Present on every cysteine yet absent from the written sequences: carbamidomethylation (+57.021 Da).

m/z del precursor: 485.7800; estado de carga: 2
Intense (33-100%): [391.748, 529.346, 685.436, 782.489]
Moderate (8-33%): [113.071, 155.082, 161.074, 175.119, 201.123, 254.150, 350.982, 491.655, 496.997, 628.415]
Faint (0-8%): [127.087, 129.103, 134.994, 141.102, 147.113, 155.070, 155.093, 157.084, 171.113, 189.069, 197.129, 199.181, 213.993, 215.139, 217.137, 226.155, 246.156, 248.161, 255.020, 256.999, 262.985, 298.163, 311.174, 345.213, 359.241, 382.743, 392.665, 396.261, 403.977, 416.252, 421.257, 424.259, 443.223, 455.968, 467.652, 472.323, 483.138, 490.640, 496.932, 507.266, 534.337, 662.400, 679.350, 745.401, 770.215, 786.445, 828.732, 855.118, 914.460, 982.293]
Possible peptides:
* GMPGVGLLAR | 0.99
Modified residues: none; Precursor mass error: +2.5 ppm; Share of listed intensity explained: 65%; Neutral mass: 969.545 Da
Ion assignments: y1+ (175.119), y2+ (246.156), y3+ (359.241), y4+ (472.323), y5+ (529.346), y6+ (628.415), y7+ (685.436), y8+ (782.489), y8++ (391.748), b2+ (189.069), a2+ (161.074), int. PG-CO (127.087), int. PG (155.082), int. GL (171.113), int. PGV (254.150), int. PGVG (311.174), int. PGVGL (424.259)

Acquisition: The sample under study is from Homo sapiens. Fragmentation method: HCD.